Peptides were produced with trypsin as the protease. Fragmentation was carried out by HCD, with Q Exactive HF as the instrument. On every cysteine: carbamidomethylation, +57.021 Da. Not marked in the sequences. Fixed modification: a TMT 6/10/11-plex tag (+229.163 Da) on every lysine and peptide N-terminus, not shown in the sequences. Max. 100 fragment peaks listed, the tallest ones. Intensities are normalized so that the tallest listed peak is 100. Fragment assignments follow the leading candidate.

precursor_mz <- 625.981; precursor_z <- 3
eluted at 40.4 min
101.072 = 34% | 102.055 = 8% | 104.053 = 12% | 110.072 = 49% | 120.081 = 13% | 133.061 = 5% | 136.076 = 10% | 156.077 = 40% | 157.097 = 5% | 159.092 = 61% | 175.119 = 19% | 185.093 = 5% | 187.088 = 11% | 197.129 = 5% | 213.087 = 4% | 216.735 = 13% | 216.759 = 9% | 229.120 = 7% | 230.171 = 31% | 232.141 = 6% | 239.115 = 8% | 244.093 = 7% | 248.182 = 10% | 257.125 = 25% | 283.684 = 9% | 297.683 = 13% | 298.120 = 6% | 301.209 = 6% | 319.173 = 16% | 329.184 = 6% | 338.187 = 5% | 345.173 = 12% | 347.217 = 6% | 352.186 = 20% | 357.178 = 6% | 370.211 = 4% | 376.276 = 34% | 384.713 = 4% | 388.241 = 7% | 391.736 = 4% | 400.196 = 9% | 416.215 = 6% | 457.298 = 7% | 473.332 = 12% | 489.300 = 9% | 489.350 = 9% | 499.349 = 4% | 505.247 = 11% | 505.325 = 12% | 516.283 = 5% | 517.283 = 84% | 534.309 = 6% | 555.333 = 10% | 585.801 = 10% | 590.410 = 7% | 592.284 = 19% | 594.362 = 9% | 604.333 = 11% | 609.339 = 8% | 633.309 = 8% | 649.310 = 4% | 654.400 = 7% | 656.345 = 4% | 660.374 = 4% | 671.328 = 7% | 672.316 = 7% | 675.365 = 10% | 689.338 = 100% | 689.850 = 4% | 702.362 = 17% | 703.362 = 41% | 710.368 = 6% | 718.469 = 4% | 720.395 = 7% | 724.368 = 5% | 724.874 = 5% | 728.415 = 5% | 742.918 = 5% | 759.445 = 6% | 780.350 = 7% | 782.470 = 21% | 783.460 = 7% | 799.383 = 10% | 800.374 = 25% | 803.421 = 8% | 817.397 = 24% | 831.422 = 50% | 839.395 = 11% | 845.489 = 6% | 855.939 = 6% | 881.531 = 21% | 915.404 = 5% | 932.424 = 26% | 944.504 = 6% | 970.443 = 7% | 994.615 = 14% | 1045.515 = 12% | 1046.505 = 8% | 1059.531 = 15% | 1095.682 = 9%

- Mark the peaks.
    101.072 immonium Q
  102.055 immonium E
  157.097 int PS-CO
  159.092 immonium W
  175.119 y1
  185.093 int PS
  229.120 int LD
  230.171 tag ion
  232.141 y2
  244.093 int DQ
  301.209 b1
  319.173 y3
  345.173 y6(2+)
  357.178 int QLD
  388.241 b2
  400.196 y7-H2O(2+)
  505.247 y4
  517.283 b3
  592.284 y5
  671.328 y6-H2O
  672.316 y6-NH3
  675.365 a4
  689.338 y6
  703.362 b4
  799.383 y7-H2O
  800.374 y7-NH3
  803.421 a5
  817.397 y7
  831.422 b5
  915.404 y8-NH3
  932.424 y8
  944.504 b6
  1045.515 y9
  1059.531 b7

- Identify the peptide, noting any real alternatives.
  1. ASEWQLDQPSWSGR (0.99)